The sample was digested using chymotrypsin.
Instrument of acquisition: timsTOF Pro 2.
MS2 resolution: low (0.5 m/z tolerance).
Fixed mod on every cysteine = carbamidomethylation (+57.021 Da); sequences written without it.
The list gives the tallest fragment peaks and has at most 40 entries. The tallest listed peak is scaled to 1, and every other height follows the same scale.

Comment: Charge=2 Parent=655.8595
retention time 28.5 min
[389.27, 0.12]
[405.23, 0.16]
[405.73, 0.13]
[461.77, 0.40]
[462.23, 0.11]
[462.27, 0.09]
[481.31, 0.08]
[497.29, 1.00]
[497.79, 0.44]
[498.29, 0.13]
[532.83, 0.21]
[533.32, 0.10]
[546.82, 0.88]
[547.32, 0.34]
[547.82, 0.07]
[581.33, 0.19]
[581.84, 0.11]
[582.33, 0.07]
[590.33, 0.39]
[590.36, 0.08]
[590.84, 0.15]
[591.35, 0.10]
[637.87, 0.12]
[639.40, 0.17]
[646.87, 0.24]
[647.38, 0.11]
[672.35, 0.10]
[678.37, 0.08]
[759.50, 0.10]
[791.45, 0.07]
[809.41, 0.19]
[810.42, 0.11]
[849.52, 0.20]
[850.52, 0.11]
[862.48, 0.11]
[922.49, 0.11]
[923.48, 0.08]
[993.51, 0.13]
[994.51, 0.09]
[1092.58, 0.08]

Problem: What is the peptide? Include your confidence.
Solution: MSDKPLHLAVSL
Posterior probability: 0.99

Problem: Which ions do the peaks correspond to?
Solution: [(389.27, "y(4)"), (405.23, "b(7)^2+"), (461.77, "b(8)^2+"), (462.23, "b(4)"), (497.29, "b(9)^2+"), (546.82, "y(10)^2+ or b(10)^2+"), (590.33, "y(11)^2+ or b(11)^2+"), (639.40, "y(6)"), (646.87, "parent-H2O^2+"), (672.35, "b(6)"), (791.45, "b(7)-H2O"), (809.41, "b(7)"), (810.42, "b(7) iso1"), (849.52, "y(8)"), (850.52, "y(8) iso1"), (922.49, "b(8)"), (923.48, "b(8) iso1"), (993.51, "b(9)"), (994.51, "b(9) iso1"), (1092.58, "b(10) or y(10)")]

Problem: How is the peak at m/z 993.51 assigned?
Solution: That peak, m/z 993.51, is b(9): the first 9 residues (MSDKPLHLA), charge 1+.

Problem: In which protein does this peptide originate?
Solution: S-arrestin (SAG, P10523), residues 202 to 213.

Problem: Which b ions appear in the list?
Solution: b4, b6, b7, b8 and b9.